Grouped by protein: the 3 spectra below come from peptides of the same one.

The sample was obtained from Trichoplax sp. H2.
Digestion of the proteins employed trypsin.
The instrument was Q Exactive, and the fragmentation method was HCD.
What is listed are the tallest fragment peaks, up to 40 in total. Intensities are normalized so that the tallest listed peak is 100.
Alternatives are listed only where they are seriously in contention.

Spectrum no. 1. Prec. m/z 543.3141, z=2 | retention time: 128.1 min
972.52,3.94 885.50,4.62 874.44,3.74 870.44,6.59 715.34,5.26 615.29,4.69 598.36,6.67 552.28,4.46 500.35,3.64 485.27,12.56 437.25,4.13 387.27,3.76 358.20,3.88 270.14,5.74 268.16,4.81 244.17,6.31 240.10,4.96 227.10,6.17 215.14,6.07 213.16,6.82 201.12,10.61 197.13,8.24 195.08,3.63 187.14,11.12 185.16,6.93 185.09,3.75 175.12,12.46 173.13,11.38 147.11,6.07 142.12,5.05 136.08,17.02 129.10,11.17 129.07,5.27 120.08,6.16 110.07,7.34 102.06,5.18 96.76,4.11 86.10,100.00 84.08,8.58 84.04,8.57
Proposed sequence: ISSSILPGSPK
Conf.: very strong
Peak labels: Imm-L/I = 86.10; y5 = 485.27; a2 = 173.13; y1-H2O = 129.10; b2 = 201.12; Imm-K-NH3 = 84.08; y6 = 598.36; y2 = 244.17; y1 = 147.11; b3-H2O = 270.14; int. LPG = 268.16; y9 = 885.50; int. SP = 185.09

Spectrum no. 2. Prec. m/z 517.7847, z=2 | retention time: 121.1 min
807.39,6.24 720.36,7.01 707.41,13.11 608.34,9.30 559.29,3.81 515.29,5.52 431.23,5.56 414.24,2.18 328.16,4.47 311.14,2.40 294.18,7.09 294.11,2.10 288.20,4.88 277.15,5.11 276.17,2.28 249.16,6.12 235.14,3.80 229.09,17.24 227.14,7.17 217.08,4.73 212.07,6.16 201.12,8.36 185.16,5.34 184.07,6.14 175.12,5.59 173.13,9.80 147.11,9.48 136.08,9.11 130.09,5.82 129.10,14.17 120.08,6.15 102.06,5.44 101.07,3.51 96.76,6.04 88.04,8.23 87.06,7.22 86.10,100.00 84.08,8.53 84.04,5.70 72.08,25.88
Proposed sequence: NNVVNTVFK
Conf.: very strong
Peak labels: Imm-V = 72.08; b2 = 229.09; y1-H2O = 129.10; y6 = 707.41; y1 = 147.11; y5 = 608.34; Imm-K-NH3 = 84.08; a1 = 87.06; y2 = 294.18; b2-NH3 = 212.07; Imm-F = 120.08; y1-NH3 = 130.09; y2-NH3 = 277.15; b3 = 328.16; b3-NH3 = 311.14; int. VVNT = 414.24

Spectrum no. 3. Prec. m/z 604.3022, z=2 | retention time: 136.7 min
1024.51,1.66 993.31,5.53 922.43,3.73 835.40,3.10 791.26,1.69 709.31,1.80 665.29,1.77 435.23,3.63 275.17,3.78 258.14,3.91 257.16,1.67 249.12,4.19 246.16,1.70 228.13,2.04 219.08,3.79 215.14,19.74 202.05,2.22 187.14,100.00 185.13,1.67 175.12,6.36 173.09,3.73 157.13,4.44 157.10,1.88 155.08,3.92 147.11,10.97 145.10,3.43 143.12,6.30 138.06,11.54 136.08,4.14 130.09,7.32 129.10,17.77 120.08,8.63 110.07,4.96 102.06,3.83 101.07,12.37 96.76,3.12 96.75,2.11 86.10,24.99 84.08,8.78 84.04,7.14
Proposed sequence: TLASGLDDYPR
Conf.: very strong
Peak labels: a2 = 187.14; Imm-L/I = 86.10; b2 = 215.14; y1 = 175.12; int. LA-CO = 157.13; Imm-Y = 136.08; int. SGL = 258.14; y8 = 922.43; y3 = 435.23; y7 = 835.40; y5 = 665.29; int. LA = 185.13

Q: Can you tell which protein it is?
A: Mannosyl-oligosaccharide glucosidase (TRIADDRAFT_19077, B3RIA9, Trichoplax adhaerens).

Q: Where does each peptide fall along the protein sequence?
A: ISSSILPGSPK (97-107), TLASGLDDYPR (471-481), NNVVNTVFK (689-697).

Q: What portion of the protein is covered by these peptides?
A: The sequence coverage is 31 of 737 residues, equal to 4%.